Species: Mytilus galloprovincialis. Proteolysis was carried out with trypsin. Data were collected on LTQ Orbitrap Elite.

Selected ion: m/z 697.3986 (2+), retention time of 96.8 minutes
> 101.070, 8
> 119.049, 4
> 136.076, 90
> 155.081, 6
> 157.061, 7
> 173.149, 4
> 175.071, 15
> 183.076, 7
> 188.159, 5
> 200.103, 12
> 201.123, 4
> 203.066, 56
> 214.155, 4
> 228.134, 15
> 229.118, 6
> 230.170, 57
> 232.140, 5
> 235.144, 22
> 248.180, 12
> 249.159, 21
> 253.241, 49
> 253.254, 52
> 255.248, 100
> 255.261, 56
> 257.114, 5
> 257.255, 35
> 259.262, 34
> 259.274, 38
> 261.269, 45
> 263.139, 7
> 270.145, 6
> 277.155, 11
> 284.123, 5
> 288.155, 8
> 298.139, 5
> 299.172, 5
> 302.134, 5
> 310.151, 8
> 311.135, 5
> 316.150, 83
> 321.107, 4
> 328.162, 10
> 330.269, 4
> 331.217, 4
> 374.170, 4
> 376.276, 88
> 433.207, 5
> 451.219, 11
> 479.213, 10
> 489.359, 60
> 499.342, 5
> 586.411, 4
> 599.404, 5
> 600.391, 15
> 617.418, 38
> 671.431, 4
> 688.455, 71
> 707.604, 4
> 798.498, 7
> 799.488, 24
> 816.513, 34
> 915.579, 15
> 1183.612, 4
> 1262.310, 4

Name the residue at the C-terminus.
That is lysine (K).

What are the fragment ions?
immonium Q = 101.070 | immonium Y = 136.076 | a_2 = 175.071 | int. QA = 200.103 | int. DL-CO = 201.123 | b_2 = 203.066 | int. VQ = 228.134 | int. DL = 229.118 | tag ion = 230.170 | int. YV-CO = 235.144 | int. LY-CO = 249.159 | int. YV = 263.139 | int. LY = 277.155 | a_3 = 288.155 | b_3-H2O = 298.139 | int. VQA = 299.172 | b_3 = 316.150 | int. QAQ = 328.162 | y_1 = 376.276 | a_4 = 451.219 | b_4 = 479.213 | y_2 = 489.359 | y_3-H2O = 599.404 | y_3-NH3 = 600.391 | y_3 = 617.418 | y_4-NH3 = 671.431 | y_4 = 688.455 | y_5-NH3 = 799.488 | y_5 = 816.513 | y_6 = 915.579

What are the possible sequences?
SDLYVQAQIK(tmt)
Match confidence: 99%

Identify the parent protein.
ZP domain-containing protein (MGAL_10B089244, A0A8B6GJD2), residues 63 to 72 (not unique: other genes encoding it, 2).